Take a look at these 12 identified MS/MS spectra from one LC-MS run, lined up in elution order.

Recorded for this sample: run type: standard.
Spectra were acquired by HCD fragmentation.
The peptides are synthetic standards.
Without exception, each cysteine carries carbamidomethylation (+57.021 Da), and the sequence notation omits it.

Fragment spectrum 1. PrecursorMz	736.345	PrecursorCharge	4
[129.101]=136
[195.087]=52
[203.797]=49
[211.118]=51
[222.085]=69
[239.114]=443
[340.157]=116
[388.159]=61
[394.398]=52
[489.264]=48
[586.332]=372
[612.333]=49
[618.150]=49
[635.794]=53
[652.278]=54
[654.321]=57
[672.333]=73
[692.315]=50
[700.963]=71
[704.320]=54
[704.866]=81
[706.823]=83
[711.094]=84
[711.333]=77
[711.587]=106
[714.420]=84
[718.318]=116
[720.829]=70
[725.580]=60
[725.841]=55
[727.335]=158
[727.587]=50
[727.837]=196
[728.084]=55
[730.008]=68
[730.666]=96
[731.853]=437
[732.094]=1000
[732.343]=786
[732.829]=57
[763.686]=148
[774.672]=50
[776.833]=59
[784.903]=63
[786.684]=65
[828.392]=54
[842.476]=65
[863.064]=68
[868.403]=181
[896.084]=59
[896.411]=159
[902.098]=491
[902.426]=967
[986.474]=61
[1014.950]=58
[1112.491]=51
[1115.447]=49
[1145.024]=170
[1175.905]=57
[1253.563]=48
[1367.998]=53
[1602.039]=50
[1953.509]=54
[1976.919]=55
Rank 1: THTGEKPYGCNECGKAFYQKPNLSR (90%)
Calculated mass: 2941.3599 Da | Intensity explained: 65% | Measured neutral mass: 2941.351 Da
Fragment assignments:
  211.118 a2
  239.114 b2
  340.157 b3
  586.332 y5
  612.333 y10++
  654.321 b6
  700.963 b18+++
  714.420 y6
  731.853 precursor-H2O++++
  732.094 precursor-NH3++++
  732.343 precursor-NH3++++ iso1
  763.686 y19+++
  784.903 y13++
  842.476 y7
  868.403 y22+++
  896.411 b8-H2O
  902.098 y23+++
  902.426 y23+++ iso1
  986.474 y16++
  1145.024 y19++

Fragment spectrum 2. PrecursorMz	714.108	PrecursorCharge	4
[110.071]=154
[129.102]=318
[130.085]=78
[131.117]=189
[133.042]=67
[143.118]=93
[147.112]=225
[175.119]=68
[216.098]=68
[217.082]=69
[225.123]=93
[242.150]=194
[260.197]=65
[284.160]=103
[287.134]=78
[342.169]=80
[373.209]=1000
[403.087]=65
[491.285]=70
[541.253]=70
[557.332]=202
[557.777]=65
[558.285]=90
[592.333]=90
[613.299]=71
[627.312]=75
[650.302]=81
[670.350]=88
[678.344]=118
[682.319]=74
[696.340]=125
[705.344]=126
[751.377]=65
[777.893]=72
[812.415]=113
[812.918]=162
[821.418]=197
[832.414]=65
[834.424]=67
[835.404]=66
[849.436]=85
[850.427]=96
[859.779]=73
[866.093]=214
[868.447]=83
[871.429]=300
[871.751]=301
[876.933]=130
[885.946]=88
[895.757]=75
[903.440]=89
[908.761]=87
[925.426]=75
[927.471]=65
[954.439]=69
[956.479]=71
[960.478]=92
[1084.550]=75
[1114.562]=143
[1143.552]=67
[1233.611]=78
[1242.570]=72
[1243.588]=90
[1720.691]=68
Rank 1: LQQDRLNSEQSQALQHQQETGSSLK (99%)
Calculated mass: 2852.4013 Da | Intensity explained: 43% | Measured neutral mass: 2852.403 Da
Fragment assignments:
  110.071 imm(H)
  129.102 y1-H2O
  130.085 y1-NH3
  147.112 y1
  225.123 b2-NH3
  242.150 b2
  260.197 y2
  287.134 internal SQA
  491.285 y5
  557.777 y10++
  592.333 y6
  613.299 y11-NH3++
  678.344 y12++
  705.344 b12-H2O++
  777.893 y14++
  812.415 y15-H2O++
  812.918 y15-H2O++ iso1
  821.418 y15++
  832.414 y8-NH3
  849.436 y8
  868.447 b7
  871.429 y23+++
  876.933 y16-NH3++
  960.478 y9-NH3
  1084.550 b9
  1114.562 y10
  1233.611 y22-H2O++

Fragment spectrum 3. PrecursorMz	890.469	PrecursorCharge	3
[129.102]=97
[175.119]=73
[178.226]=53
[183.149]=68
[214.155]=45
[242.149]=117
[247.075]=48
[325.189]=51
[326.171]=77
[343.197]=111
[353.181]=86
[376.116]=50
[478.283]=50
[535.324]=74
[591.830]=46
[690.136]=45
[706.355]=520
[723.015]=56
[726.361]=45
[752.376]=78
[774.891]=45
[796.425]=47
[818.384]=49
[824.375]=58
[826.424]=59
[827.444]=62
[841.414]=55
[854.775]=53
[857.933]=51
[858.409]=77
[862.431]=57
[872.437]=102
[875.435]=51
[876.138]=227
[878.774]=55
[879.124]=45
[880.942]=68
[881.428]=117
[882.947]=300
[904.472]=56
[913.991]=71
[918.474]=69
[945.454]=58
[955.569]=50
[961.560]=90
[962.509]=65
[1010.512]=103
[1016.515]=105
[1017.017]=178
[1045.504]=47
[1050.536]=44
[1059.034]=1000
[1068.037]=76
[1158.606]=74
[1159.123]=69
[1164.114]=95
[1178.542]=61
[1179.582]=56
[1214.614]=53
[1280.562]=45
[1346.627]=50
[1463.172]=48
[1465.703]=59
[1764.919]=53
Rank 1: QLTPLPPSAPPSADDNIKTTAEHLR (90%)
Calculated mass: 2668.3820 Da | Intensity explained: 41% | Measured neutral mass: 2668.385 Da
Fragment assignments:
  175.119 y1
  214.155 a2
  242.149 b2
  325.189 b3-H2O
  326.171 b3-NH3
  343.197 b3
  353.181 internal PPSA
  535.324 b5-H2O
  591.830 y10++
  827.444 y7
  882.947 y16++
  918.474 y17++
  1010.512 y19++
  1050.536 y20-NH3++
  1059.034 y20++
  1164.114 y22++
  1214.614 y23++
  1764.919 y16

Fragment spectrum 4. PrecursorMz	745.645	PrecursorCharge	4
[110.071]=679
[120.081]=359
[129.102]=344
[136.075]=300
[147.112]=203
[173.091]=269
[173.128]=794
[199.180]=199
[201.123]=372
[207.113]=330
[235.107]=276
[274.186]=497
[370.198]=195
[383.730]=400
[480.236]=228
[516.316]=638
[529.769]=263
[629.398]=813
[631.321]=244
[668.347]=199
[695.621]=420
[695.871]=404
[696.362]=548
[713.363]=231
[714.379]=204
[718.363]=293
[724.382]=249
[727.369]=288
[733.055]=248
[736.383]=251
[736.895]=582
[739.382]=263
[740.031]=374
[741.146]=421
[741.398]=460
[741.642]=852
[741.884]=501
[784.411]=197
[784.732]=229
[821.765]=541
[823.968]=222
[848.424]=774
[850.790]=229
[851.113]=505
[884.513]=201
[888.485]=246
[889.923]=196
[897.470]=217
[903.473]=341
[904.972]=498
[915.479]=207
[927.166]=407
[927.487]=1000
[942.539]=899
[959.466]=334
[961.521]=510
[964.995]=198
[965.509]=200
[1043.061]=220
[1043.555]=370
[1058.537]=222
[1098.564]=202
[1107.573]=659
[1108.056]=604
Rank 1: SLTQSHIQYFQWGRPVPSTHLIEVR (90%)
Calculated mass: 2978.5515 Da | Intensity explained: 43% | Measured neutral mass: 2978.551 Da
Fragment assignments:
  110.071 imm(H)
  120.081 imm(F)
  136.075 imm(Y)
  173.128 a2
  201.123 b2
  274.186 y2
  383.730 y6++
  516.316 y4
  529.769 b9++
  629.398 y5
  695.621 y23++++
  695.871 y23++++ iso1
  741.146 precursor-H2O++++
  741.398 precursor-NH3++++
  821.765 y20+++
  823.968 y14++
  850.790 y21+++
  927.166 y23+++
  961.521 y16++
  964.995 b16++
  1043.061 y17++
  1043.555 y17++ iso1
  1058.537 b9
  1098.564 b19-H2O++
  1107.573 b19++

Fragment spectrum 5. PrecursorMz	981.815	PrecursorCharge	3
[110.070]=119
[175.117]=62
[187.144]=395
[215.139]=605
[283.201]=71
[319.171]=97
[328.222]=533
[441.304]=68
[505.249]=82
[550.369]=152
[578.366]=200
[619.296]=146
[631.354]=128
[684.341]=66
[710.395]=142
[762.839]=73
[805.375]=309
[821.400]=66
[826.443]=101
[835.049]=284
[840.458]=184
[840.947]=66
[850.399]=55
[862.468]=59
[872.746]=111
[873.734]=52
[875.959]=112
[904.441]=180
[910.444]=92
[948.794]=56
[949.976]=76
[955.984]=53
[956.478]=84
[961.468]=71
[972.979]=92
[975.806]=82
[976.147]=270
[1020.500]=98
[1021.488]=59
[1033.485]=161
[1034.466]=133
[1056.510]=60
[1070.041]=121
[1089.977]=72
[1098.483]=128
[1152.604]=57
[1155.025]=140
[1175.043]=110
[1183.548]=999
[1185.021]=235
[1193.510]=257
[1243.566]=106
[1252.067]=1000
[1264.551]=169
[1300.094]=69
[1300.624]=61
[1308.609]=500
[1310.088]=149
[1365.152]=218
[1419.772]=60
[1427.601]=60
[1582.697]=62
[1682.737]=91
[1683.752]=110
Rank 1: TLIIHGLQRNDTGPYACEVWNWGSR (99%)
Calculated mass: 2942.4246 Da | Intensity explained: 82% | Measured neutral mass: 2942.423 Da
Fragment assignments:
  110.070 imm(H)
  175.117 y1
  187.144 a2
  215.139 b2
  319.171 y3
  328.222 b3
  441.304 b4
  505.249 y4
  550.369 a5
  578.366 b5
  619.296 y5
  631.354 b11++
  710.395 b13++
  762.839 y12++
  805.375 y6
  840.458 b15++
  872.746 y22+++
  875.959 b16++
  904.441 y7
  955.984 b17++
  956.478 b17++ iso1
  975.806 precursor-H2O+++
  976.147 precursor-NH3+++
  1020.500 b18++
  1033.485 y8
  1034.466 y17++
  1070.041 b19++
  1089.977 y18-NH3++
  1098.483 y18++
  1155.025 y19++
  1175.043 y20-NH3++
  1183.548 y20++
  1193.510 y9
  1243.566 y21-NH3++
  1252.067 y21++
  1264.551 y10
  1300.094 y22-NH3++
  1308.609 y22++
  1365.152 y23++
  1419.772 b13
  1427.601 y11
  1682.737 y14
  1683.752 y14 iso1

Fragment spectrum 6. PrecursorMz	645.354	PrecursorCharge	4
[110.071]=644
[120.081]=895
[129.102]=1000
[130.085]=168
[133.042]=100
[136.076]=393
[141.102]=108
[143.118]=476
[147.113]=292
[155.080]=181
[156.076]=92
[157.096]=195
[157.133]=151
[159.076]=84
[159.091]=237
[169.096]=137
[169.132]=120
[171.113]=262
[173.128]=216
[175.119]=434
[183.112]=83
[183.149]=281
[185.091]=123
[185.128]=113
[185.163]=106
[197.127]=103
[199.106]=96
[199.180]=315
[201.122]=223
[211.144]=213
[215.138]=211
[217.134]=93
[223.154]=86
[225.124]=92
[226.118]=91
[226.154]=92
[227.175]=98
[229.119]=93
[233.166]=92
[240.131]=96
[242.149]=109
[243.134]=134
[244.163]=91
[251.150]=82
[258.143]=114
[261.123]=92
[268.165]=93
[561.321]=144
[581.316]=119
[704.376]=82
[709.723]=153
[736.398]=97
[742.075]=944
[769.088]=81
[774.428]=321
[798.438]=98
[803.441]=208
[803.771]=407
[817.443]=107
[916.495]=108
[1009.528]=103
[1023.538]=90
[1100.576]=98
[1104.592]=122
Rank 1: GLSPPGWTGRSLLRPWGSAAVLGSR (90%)
Calculated mass: 2577.3928 Da | Intensity explained: 32% | Measured neutral mass: 2577.387 Da
Fragment assignments:
  143.118 a2
  159.091 imm(W)
  171.113 b2
  175.119 y1
  240.131 b3-H2O
  242.149 internal AAV
  258.143 b3
  709.723 y20+++
  742.075 y21+++
  774.428 y22+++
  803.441 y23+++
  803.771 y23+++ iso1
  817.443 y9
  1009.528 b10
  1100.576 y11

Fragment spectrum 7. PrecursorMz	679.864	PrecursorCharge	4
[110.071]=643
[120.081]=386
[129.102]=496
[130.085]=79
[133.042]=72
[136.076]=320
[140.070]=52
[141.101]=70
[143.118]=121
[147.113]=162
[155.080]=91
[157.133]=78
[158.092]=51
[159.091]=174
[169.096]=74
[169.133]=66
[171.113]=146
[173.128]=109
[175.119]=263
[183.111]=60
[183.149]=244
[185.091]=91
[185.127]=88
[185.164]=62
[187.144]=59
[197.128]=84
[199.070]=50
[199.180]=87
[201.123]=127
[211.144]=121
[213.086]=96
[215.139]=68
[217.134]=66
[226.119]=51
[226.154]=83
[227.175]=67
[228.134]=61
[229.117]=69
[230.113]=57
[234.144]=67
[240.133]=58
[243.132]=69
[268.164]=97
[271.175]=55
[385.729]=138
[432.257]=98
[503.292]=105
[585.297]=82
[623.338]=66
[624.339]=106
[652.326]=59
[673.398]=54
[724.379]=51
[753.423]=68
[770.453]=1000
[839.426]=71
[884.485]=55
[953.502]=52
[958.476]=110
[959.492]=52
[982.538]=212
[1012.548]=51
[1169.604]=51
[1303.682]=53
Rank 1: LGTQWTLARCLLPSHPDPGLAGSLR (90%)
Calculated mass: 2715.4279 Da | Intensity explained: 62% | Measured neutral mass: 2715.427 Da
Fragment assignments:
  110.071 imm(H)
  133.042 imm(C(cam))
  143.118 a2
  155.080 internal PG
  157.133 internal LA-CO
  158.092 y1-NH3
  159.091 imm(W)
  171.113 b2
  173.128 internal SL-CO
  175.119 y1
  183.111 internal SL-H2O
  183.149 internal LP-CO
  185.091 internal PS
  185.127 internal LA
  187.144 internal TL-CO
  197.128 internal TL-H2O
  199.180 internal LL-CO
  201.123 internal SL
  211.144 internal LP
  213.086 internal PD
  215.139 internal TL
  227.175 internal LL
  230.113 internal TQ
  268.164 internal PGL
  271.175 y2-NH3
  385.729 y8++
  432.257 y4
  503.292 y5
  585.297 b10-H2O++
  673.398 y7
  753.423 y8-NH3
  770.453 y8
  982.538 y10
  1303.682 y13

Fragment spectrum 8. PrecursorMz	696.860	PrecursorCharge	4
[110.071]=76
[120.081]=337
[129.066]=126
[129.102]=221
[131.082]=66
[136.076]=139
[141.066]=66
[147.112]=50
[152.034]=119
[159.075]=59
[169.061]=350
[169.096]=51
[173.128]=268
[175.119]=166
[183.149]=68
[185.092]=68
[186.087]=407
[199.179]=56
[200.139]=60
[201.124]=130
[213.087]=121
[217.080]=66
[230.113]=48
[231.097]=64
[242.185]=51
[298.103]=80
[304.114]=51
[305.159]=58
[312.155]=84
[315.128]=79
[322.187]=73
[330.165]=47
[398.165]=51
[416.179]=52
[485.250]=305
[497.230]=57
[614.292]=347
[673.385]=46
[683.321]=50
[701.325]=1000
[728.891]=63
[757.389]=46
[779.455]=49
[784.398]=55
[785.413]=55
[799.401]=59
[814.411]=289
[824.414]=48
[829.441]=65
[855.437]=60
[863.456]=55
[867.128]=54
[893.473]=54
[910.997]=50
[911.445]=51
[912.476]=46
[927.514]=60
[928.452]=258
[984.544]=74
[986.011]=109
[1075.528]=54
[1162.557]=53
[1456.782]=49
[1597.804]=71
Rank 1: GQETVSSELKKPLGPASFNLSEYFR (99%)
Calculated mass: 2783.4130 Da | Intensity explained: 77% | Measured neutral mass: 2783.411 Da
Fragment assignments:
  120.081 imm(F)
  131.082 internal AS-CO
  136.076 imm(Y)
  141.066 internal AS-H2O
  159.075 internal AS
  169.061 b2-NH3
  169.096 internal PA
  173.128 internal TV-CO
  175.119 y1
  186.087 b2
  201.124 internal TV
  213.087 internal ET-H2O
  217.080 internal SE
  231.097 internal ET
  242.185 internal LK
  298.103 b3-NH3
  304.114 internal SSE
  305.159 y2-NH3
  312.155 internal ETV-H2O
  315.128 b3
  322.187 y2
  330.165 internal ETV
  398.165 b4-H2O
  416.179 b4
  485.250 y3
  497.230 b5-H2O
  614.292 y4
  683.321 y5-H2O
  701.325 y5
  757.389 y20+++
  799.401 y14++
  814.411 y6
  863.456 y15++
  867.128 y23+++
  928.452 y7
  986.011 b19++
  1075.528 y8
  1162.557 y9
  1597.804 y14

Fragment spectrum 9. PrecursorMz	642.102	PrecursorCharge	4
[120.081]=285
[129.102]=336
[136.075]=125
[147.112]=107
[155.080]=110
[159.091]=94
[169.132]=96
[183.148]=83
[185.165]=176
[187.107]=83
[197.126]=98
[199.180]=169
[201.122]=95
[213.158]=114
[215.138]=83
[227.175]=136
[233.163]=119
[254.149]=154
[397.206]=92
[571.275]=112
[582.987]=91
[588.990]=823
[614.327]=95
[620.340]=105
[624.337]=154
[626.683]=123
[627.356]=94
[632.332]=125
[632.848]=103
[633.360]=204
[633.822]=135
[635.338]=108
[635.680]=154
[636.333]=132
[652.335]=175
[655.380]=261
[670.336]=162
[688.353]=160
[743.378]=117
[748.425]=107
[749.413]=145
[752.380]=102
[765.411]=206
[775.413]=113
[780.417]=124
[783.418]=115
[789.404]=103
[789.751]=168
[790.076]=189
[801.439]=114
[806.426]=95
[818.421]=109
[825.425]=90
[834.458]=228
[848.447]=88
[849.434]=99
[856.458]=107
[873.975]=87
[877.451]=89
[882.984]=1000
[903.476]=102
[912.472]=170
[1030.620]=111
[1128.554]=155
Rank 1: VDLSSSVLPGDSVGLAVILHTDSRK (90%)
Calculated mass: 2564.3810 Da | Intensity explained: 41% | Measured neutral mass: 2564.379 Da
Fragment assignments:
  129.102 y1-H2O
  147.112 y1
  187.107 a2
  397.206 b4-H2O
  571.275 b6-H2O
  588.990 y17+++
  626.683 y18+++
  655.380 y12++
  670.336 b7-H2O
  688.353 b7
  743.378 y6
  748.425 y14++
  783.418 b8-H2O
  801.439 b8
  834.458 y16++
  856.458 y7
  873.975 y17-H2O++
  882.984 y17++

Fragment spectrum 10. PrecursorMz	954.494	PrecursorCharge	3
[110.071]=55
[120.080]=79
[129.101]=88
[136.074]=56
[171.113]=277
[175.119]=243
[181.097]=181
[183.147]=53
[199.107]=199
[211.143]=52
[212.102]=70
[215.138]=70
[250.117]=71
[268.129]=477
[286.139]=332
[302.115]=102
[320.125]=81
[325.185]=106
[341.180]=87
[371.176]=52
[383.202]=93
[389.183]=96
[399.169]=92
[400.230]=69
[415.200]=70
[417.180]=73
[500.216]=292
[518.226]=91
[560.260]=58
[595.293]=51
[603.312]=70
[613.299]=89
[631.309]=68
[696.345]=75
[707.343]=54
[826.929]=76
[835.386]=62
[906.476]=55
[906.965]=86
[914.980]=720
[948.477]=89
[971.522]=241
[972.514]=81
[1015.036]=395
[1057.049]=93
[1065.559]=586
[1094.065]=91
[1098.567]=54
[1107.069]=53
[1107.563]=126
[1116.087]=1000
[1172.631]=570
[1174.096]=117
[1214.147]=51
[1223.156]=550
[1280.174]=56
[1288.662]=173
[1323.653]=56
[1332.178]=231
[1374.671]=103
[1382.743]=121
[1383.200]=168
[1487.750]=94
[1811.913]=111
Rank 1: PTSMTLTTSLPNLLSAERLQFCPQR (99%)
Calculated mass: 2860.4575 Da | Intensity explained: 85% | Measured neutral mass: 2860.460 Da
Fragment assignments:
  120.080 imm(F)
  171.113 a2
  175.119 y1
  181.097 b2-H2O
  183.147 internal LP-CO
  199.107 b2
  211.143 internal LP
  212.102 internal PN
  215.138 internal TL
  268.129 b3-H2O
  286.139 b3
  302.115 internal TSM-H2O
  320.125 internal TSM
  325.185 internal LPN
  383.202 y3-NH3
  389.183 a4
  399.169 b4-H2O
  400.230 y3
  417.180 b4
  500.216 b5-H2O
  518.226 b5
  560.260 y4
  613.299 b6-H2O
  631.309 b6
  696.345 y11++
  835.386 y6
  906.476 y15-NH3++
  914.980 y15++
  948.477 y7
  971.522 y16++
  1015.036 y17++
  1057.049 y18-NH3++
  1065.559 y18++
  1107.069 y19-H2O++
  1107.563 y19-NH3++
  1116.087 y19++
  1172.631 y20++
  1214.147 y21-H2O++
  1223.156 y21++
  1288.662 y22++
  1323.653 y23-NH3++
  1332.178 y23++
  1374.671 y11-NH3
  1487.750 y12-NH3
  1811.913 y15-NH3

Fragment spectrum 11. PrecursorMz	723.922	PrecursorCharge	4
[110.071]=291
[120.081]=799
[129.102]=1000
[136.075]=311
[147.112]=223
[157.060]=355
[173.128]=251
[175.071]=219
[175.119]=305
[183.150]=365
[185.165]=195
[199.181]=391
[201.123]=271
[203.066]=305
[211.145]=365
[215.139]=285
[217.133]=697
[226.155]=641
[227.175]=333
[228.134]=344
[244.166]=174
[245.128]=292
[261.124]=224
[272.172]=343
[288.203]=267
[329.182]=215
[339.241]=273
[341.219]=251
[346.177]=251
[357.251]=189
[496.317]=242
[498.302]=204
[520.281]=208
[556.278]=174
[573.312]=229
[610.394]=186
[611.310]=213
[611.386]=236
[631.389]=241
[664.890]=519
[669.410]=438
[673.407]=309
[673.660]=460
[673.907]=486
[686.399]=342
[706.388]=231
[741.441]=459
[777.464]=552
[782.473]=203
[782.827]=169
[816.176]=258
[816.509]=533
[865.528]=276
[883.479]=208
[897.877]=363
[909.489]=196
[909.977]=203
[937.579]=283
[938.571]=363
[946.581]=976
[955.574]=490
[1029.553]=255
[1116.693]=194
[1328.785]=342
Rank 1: SDPFTLNLLPKLPKPYITINNLKPR (90%)
Calculated mass: 2891.6637 Da | Intensity explained: 46% | Measured neutral mass: 2891.659 Da
Fragment assignments:
  120.081 imm(F)
  136.075 imm(Y)
  175.071 a2
  175.119 y1
  203.066 b2
  272.172 y2
  329.182 internal TLN
  339.241 internal LPK
  341.219 internal LNL
  346.177 internal PFT
  496.317 y4-NH3
  631.389 y16+++
  664.890 y11++
  673.407 y23++++
  673.660 y23++++ iso1
  673.907 y23++++ iso2
  741.441 y6
  777.464 y13++
  782.473 y20+++
  816.176 y21+++
  816.509 y21+++ iso1
  937.579 y16-H2O++
  946.581 y16++
  955.574 y8
  1116.693 y19++
  1328.785 y11

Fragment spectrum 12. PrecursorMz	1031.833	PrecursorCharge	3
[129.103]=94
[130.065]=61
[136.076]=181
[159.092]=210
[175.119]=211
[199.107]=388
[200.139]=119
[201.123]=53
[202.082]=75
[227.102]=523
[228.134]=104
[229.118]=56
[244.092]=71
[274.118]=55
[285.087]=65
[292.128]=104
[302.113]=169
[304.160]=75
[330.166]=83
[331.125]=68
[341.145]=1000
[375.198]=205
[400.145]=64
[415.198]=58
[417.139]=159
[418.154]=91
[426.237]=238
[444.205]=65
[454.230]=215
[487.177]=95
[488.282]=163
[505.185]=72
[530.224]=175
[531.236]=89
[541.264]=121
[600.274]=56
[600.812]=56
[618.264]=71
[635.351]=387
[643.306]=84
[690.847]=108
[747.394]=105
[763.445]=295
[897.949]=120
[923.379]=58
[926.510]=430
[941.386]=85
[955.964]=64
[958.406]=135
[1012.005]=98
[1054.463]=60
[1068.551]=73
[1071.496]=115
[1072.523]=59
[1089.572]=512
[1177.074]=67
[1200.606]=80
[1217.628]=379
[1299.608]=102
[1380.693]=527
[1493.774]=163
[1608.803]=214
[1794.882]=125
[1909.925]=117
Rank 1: PENLSSNSEILDWDIYQYYKFLAER (99%)
Calculated mass: 3092.4767 Da | Intensity explained: 89% | Measured neutral mass: 3092.477 Da
Fragment assignments:
  136.076 imm(Y)
  159.092 imm(W)
  175.119 y1
  199.107 a2
  200.139 internal NL-CO
  201.123 internal LS
  202.082 internal SN
  227.102 b2
  228.134 internal NL
  229.118 internal LD
  244.092 internal EN
  274.118 internal DW-CO
  292.128 internal YQ
  302.113 internal DW
  304.160 y2
  330.166 internal SEI
  331.125 internal NSE
  341.145 b3
  375.198 y3
  415.198 internal LDW
  417.139 internal DWD
  418.154 internal SNSE
  426.237 a4
  454.230 b4
  488.282 y4
  530.224 internal LDWD
  541.264 b5
  635.351 y5
  690.847 y10++
  747.394 y11++
  763.445 y6
  897.949 y13++
  926.510 y7
  941.386 b9-NH3
  958.406 b9
  1012.005 y15++
  1054.463 b10-NH3
  1068.551 y16++
  1071.496 b10
  1089.572 y8
  1200.606 y9-NH3
  1217.628 y9
  1299.608 b12
  1380.693 y10
  1493.774 y11
  1608.803 y12
  1794.882 y13
  1909.925 y14